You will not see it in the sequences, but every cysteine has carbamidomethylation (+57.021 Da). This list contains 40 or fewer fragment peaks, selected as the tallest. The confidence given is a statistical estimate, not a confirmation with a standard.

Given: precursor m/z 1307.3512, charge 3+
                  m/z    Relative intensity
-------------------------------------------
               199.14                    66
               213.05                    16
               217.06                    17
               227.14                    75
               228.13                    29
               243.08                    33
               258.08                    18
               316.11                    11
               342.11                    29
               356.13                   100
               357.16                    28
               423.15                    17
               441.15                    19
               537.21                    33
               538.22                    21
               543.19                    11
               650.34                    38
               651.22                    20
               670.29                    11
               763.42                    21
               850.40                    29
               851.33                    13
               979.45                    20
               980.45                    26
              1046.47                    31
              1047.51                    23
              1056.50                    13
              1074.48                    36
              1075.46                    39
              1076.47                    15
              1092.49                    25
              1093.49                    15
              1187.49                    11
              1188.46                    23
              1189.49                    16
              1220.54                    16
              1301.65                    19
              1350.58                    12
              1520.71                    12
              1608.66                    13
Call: ILELPFASGTMSMLVLLPDEVSNLEQLESIINFEK (fairly confident, 90%)
Mods: none | Elemental formula: C177H287N39O56S2 | Error: +1.7 ppm | Explained intensity: 61% | Backbone bonds with an ion: 10 of 34 | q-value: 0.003
Identified fragments:
423.15: y3+
537.21: y4+
650.34: y5+
763.42: y6+
850.40: y7+
979.45: y8+
1092.49: y9+
1220.54: y10+
227.14: b2+
356.13: b3+
258.08: y2-H2O+
1075.46: y9-NH3+
199.14: a2+
1350.58: b25++ or a13+
1301.65: parent-H2O+++
357.16: b3+ isotope
651.22: y5+ isotope
851.33: y7+ isotope
1076.47: y9-NH3+ isotope
1093.49: y9+ isotope

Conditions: enzyme=trypsin. Fragmented using HCD. MS2 resolution: low (0.5 m/z tolerance).